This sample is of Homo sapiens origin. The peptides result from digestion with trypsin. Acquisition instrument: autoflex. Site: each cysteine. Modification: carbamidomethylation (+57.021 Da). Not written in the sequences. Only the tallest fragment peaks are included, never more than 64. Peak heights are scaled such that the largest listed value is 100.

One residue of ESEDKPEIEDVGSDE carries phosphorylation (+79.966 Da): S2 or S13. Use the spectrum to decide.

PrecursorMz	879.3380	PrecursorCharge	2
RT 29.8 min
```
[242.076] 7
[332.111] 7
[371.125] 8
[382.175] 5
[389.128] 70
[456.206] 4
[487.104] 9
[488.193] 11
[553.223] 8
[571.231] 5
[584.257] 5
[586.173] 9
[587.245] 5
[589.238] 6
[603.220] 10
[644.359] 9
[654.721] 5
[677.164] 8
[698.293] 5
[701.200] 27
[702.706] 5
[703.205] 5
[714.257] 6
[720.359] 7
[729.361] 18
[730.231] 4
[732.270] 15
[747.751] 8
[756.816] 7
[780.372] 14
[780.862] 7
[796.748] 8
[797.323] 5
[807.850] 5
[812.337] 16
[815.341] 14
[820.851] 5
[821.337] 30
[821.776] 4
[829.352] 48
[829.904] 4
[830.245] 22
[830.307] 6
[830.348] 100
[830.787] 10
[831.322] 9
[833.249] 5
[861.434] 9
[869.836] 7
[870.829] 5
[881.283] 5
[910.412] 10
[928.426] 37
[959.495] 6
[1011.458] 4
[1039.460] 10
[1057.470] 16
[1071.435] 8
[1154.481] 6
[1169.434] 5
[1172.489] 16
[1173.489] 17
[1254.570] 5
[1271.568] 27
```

For y6 at 701.200, b8 at 928.426 and b11 at 1271.568, S13 gives a match and placement on S2 gives none. ESEDKPEIEDVGS[Phospho]DE, with S13 as the site.

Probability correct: 0.99
Matched peaks: 830.348 (p-98^2), 389.128 (y4-98), 928.426 (b8), 1271.568 (b11), 701.200 (y6), 830.245 (y7), 1173.489 (b10 13C), 1057.470 (b9), 1172.489 (b10), 732.270 (y7-98), 815.341 (b7), 488.193 (y5-98), 603.220 (y6-98), 910.412 (b8-18), 1039.460 (b9-18), 487.104 (y4), 586.173 (y5), 1071.435 (y10-98), 756.816 (b14-98^2), 332.111 (y3-98), 589.238 (b5), 1154.481 (b10-18), 870.829 (p-17^2), 797.323 (b7-18), 584.257 (internal PEIED), 1169.434 (y10), 571.231 (b5-18), 456.206 (b8-17^2)